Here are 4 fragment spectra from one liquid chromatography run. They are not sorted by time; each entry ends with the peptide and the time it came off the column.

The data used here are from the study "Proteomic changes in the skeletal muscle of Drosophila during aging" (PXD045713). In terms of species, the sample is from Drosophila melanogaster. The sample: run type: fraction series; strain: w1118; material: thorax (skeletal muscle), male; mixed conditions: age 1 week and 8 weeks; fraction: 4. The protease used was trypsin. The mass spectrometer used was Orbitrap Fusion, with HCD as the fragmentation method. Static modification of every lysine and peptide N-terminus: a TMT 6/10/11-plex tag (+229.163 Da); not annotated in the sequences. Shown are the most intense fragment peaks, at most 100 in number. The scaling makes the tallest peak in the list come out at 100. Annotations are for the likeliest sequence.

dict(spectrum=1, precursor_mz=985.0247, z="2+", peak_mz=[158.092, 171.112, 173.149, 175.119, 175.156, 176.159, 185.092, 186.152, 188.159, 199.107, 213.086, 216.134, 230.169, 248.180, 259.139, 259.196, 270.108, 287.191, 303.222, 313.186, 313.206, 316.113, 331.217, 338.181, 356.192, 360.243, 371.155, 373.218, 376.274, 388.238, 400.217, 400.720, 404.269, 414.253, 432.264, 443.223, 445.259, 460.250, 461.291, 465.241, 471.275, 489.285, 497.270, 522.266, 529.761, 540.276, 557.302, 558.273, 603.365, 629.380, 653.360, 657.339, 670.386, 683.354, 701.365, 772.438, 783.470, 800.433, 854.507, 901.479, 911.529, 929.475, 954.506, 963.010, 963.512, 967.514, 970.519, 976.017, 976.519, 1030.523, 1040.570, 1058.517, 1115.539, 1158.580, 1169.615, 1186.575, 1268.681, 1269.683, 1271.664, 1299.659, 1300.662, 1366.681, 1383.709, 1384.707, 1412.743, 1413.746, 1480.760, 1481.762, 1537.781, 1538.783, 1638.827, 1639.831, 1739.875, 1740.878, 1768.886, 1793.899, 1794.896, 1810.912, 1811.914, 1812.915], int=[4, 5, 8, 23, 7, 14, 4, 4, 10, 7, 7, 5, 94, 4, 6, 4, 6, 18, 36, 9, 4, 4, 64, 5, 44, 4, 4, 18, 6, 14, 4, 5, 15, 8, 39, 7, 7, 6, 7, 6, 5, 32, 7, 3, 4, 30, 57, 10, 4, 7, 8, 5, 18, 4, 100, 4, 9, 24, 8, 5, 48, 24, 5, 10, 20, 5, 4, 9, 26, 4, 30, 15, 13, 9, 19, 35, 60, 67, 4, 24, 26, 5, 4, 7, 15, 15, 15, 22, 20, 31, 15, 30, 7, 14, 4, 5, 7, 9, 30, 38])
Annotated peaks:
- 175.119: y1
- 373.218: y3
- 460.250: y4
- 557.302: y5
- 670.386: y6
- 783.470: y7
- 854.507: y8
- 911.529: y9
- 1040.570: y10
- 1169.615: y11
- 1268.681: y12
- 1383.709: y13
- 1480.760: y14
- 1537.781: y15
- 1638.827: y16
- 331.217: b1
- 432.264: b2
- 489.285: b3
- 701.365: b5
- 800.433: b6
- 929.475: b7
- 1058.517: b8
- 1115.539: b9
- 1186.575: b10
- 1299.659: b11
- 1412.743: b12
- 158.092: y1-NH3
- 259.139: y2-NH3
- 356.192: y3-NH3
- 443.223: y4-NH3
- 540.276: y5-NH3
- 653.360: y6-NH3
- 1366.681: y13-NH3
- 414.253: b2-H2O
- 471.275: b3-H2O
- 683.354: b5-H2O
- 303.222: a1
- 404.269: a2
- 461.291: a3
- 772.438: a6
- 901.479: a7
- 1030.523: a8
- 1158.580: a10
- 1271.664: a11
- 976.017: precursor-H2O^2
- 171.112: int PT-CO
- 185.092: int PS
- 199.107: int PT
- 213.086: int PD
- 270.108: int GPD
- 316.113: int EEG
- 371.155: int TGPD
- 230.169: cleaved tag
- 1269.683: y12 M+1
- 1300.662: b11 M+1
- 1413.746: b12 M+1
- 1481.762: y14 M+1
- 1538.783: y15 M+1
Best candidate: TTGPDVEEGALLPSPTR
Estimated confidence: 0.99
tR = 66.0 min

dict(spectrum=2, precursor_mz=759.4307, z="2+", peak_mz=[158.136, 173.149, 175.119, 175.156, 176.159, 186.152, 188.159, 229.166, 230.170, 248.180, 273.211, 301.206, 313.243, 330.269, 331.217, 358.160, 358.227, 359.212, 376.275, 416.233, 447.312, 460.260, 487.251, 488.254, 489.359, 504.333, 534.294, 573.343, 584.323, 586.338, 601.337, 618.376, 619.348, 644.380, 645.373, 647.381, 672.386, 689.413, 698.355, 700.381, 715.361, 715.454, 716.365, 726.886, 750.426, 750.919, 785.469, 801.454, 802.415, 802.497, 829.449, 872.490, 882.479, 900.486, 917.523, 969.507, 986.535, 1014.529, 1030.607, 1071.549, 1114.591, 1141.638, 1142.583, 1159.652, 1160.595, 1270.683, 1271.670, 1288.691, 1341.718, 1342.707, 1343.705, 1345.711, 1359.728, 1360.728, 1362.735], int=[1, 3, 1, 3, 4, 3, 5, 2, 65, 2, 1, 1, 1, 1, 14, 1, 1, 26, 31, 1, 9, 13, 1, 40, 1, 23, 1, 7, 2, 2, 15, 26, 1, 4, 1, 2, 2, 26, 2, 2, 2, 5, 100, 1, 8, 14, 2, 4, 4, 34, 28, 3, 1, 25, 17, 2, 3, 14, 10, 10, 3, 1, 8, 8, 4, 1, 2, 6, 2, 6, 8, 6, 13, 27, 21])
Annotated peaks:
- 376.275: y1
- 447.312: y2
- 504.333: y3
- 618.376: y4
- 689.413: y5
- 802.497: y6
- 917.523: y7
- 1030.607: y8
- 1159.652: y9
- 359.212: b1
- 488.254: b2
- 601.337: b3
- 716.365: b4
- 829.449: b5
- 900.486: b6
- 1014.529: b7
- 1071.549: b8
- 1142.583: b9
- 672.386: y5-NH3
- 785.469: y6-NH3
- 1141.638: y9-H2O
- 698.355: b4-H2O
- 882.479: b6-H2O
- 331.217: a1
- 460.260: a2
- 573.343: a3
- 801.454: a5
- 872.490: a6
- 986.535: a7
- 1114.591: a9
- 750.426: precursor-H2O^2
- 750.919: precursor-NH3^2
- 358.160: int ELD
- 230.170: cleaved tag
Best candidate: EELDLANGAK
Estimated confidence: 0.99
tR = 52.2 min

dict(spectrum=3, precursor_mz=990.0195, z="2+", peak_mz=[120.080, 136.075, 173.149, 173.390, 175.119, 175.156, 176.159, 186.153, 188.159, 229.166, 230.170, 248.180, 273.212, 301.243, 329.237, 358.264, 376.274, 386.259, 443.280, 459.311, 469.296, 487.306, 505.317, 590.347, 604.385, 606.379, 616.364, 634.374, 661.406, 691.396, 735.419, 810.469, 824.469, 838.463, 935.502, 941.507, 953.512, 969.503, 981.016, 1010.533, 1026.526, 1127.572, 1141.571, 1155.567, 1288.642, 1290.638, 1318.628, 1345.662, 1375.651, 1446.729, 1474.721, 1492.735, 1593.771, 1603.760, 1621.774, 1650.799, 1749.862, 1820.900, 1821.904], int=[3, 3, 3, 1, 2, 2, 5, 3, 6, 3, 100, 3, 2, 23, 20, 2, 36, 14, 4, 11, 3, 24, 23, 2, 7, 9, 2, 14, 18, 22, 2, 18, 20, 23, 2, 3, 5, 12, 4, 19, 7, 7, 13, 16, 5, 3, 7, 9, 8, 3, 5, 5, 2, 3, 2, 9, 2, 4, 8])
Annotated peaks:
- 376.274: y1
- 505.317: y2
- 604.385: y3
- 661.406: y4
- 824.469: y5
- 953.512: y6
- 1010.533: y7
- 1141.571: y8
- 1288.642: y9
- 1345.662: y10
- 1492.735: y11
- 1593.771: y12
- 1650.799: y13
- 329.237: b1
- 386.259: b2
- 487.306: b3
- 634.374: b4
- 691.396: b5
- 838.463: b6
- 969.503: b7
- 1026.526: b8
- 1155.567: b9
- 1318.628: b10
- 1375.651: b11
- 1474.721: b12
- 1603.760: b13
- 935.502: y6-H2O
- 469.296: b3-H2O
- 616.364: b4-H2O
- 301.243: a1
- 358.264: a2
- 459.311: a3
- 606.379: a4
- 810.469: a6
- 941.507: a7
- 1127.572: a9
- 1290.638: a10
- 1446.729: a12
- 981.016: precursor-H2O^2
- 120.080: immonium F
- 136.075: immonium Y
- 230.170: cleaved tag
Best candidate: VGTFGFMGEYGVEK
Estimated confidence: 0.99
tR = 104.2 min

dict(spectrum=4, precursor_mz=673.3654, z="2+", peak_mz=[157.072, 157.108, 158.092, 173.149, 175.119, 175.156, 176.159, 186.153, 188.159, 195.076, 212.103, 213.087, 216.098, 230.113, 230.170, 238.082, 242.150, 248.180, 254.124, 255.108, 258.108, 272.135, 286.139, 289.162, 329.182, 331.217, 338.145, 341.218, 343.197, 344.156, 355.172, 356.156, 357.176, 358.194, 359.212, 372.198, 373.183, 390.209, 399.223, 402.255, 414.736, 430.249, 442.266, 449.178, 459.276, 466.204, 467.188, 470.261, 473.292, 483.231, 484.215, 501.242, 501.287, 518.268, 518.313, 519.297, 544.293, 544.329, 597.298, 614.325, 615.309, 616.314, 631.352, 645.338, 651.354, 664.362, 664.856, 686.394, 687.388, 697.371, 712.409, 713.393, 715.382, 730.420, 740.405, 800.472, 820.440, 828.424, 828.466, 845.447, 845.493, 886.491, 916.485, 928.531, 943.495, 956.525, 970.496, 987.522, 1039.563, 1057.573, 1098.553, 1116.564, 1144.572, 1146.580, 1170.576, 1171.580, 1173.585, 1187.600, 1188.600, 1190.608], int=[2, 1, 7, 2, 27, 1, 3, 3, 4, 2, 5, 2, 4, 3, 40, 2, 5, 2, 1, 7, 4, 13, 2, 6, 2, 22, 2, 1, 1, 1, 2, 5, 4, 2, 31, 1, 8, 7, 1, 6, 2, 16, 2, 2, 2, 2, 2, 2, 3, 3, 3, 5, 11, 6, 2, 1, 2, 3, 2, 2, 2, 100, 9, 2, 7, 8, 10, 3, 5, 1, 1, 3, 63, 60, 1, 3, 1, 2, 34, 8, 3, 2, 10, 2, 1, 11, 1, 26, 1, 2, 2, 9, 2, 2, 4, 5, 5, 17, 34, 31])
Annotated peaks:
- 175.119: y1
- 289.162: y2
- 390.209: y3
- 518.268: y4
- 631.352: y5
- 730.420: y6
- 845.447: y7
- 916.485: y8
- 987.522: y9
- 359.212: b1
- 430.249: b2
- 501.287: b3
- 616.314: b4
- 715.382: b5
- 828.466: b6
- 956.525: b7
- 1057.573: b8
- 157.108: y1-H2O
- 158.092: y1-NH3
- 272.135: y2-NH3
- 372.198: y3-H2O
- 373.183: y3-NH3
- 501.242: y4-NH3
- 614.325: y5-NH3
- 712.409: y6-H2O
- 713.393: y6-NH3
- 828.424: y7-NH3
- 970.496: y9-NH3
- 697.371: b5-H2O
- 1039.563: b8-H2O
- 331.217: a1
- 402.255: a2
- 473.292: a3
- 687.388: a5
- 800.472: a6
- 928.531: a7
- 664.362: precursor-H2O^2
- 664.856: precursor-NH3^2
- 212.103: int QT-H2O
- 216.098: int TN
- 230.113: int QT
- 242.150: int LQ
- 258.108: int AAD
- 286.139: int ADV
- 341.218: int VLQ
- 343.197: int LQT
- 344.156: int QTN
- 357.176: int AADV
- 399.223: int ADVL
- 442.266: int VLQT
- 230.170: cleaved tag
Best candidate: EAADVLQTNR
Estimated confidence: 0.99
tR = 35.5 min